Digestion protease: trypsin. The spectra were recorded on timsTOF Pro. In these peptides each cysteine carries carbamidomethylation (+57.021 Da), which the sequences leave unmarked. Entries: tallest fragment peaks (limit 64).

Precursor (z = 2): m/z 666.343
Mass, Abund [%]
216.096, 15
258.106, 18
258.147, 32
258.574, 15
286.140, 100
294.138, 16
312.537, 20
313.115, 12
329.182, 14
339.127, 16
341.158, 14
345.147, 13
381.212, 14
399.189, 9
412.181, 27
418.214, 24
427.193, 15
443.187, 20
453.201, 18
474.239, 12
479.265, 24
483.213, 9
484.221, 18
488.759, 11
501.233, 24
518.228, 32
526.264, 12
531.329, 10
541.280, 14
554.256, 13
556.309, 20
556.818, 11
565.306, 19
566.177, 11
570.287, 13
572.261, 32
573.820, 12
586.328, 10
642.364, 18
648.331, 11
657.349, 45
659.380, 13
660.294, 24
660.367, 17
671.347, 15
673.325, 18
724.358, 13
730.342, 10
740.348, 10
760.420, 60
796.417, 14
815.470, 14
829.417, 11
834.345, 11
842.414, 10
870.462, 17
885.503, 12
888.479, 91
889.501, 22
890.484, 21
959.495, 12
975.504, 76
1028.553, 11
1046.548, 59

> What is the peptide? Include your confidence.
DAVASGATGAVDVAK [99%]

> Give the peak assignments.
286.14 -> b3; 888.48 -> y10; 975.50 -> y11; 760.42 -> y8; 1046.55 -> y12; 657.35 -> prec-H2O^2+; 572.26 -> b7; 258.15 -> a3; 501.23 -> b6; 673.33 -> b8; 870.46 -> y10-H2O; 216.10 -> int ASG; 329.18 -> int AVAS; 554.26 -> b7-H2O; 659.38 -> y7; 1028.55 -> y12-H2O; 730.34 -> b9; 483.21 -> b6-H2O

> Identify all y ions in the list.
y7, y8, y10, y11 and y12.